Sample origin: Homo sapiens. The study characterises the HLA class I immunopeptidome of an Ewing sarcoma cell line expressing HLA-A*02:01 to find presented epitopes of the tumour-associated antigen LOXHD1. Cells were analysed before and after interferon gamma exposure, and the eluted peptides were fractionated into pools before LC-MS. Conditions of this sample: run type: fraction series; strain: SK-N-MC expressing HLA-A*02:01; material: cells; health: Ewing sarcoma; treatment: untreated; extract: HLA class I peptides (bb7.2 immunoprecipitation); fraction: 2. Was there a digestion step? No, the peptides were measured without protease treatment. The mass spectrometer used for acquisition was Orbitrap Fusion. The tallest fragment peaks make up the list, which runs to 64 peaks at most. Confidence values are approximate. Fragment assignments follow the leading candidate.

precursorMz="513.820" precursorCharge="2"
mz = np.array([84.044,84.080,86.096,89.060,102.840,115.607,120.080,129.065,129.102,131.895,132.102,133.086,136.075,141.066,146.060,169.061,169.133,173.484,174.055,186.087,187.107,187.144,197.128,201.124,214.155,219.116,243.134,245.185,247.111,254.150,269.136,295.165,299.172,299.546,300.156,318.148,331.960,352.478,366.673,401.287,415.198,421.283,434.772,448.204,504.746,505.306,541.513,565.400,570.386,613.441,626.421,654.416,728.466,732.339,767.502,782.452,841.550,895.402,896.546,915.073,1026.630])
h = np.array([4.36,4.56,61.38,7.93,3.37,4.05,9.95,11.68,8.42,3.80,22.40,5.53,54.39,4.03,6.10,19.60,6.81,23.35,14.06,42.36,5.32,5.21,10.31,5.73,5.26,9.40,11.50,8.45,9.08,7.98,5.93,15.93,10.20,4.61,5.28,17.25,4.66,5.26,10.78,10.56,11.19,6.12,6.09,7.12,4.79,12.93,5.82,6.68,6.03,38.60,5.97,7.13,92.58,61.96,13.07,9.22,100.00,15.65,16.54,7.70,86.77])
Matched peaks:
132.102 → y1 +L
245.185 → y2 +L
401.287 → y3 +R
613.441 → y5 +VL
728.466 → y6 +D
841.550 → y7 +I
421.283 → y7++
186.087 → b2 +GQ
299.172 → b3 +I
782.452 → b7
169.061 → b2-NH3
505.306 → parent-NH3++
1026.630 → parent
84.044 → Imm-Q-NH3
86.096 → Imm-L/I
Proposed sequence: GQIDVLRLL
Certainty: 99%
Next best: n/a
Mods: none
Molecular formula: C46H83N13O13
Calculated monoisotopic mass: 1025.6233 Da
Explained intensity: 52%
Bond coverage: 6 of 8
Protein: Ankyrin repeat and SOCS box protein 3 (ASB3, Q9Y575)
Protein's organism: Homo sapiens
Observed mass: 1025.625 Da
Residues the ladder does not order: G1-Q2, V5-L6